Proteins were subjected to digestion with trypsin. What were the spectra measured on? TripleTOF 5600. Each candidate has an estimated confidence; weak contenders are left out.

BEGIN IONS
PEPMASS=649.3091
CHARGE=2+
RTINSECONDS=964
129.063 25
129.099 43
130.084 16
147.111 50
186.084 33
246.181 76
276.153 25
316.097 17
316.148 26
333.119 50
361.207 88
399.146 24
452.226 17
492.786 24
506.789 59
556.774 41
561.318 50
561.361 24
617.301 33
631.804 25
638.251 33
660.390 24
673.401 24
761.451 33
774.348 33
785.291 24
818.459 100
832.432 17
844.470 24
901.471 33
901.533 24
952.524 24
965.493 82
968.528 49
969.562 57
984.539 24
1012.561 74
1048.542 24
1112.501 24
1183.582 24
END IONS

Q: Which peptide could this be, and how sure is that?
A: GQM[Oxidation]M[Oxidation]GTVTVDVK
Probability correct: 99%

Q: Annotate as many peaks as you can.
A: y_8 = 818.459 | y_3 = 361.207 | y_9 = 965.493 | y_2 = 246.181 | y_1 = 147.111 | b_3 = 333.119 | y_5 = 561.318 | y_10++ = 556.774 | b_2 = 186.084 | y_7 = 761.451 | int TVD = 316.148 | y_6 = 660.390 | b_3-NH3 = 316.097 | y_1-NH3 = 130.084

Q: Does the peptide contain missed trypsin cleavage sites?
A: None.

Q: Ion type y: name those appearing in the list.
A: y1, y2, y3, y5, y6, y7, y8, y9 and y10.

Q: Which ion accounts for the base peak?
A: That peak, m/z 818.459, is y_8: the last 8 residues (GTVTVDVK), charge 1+.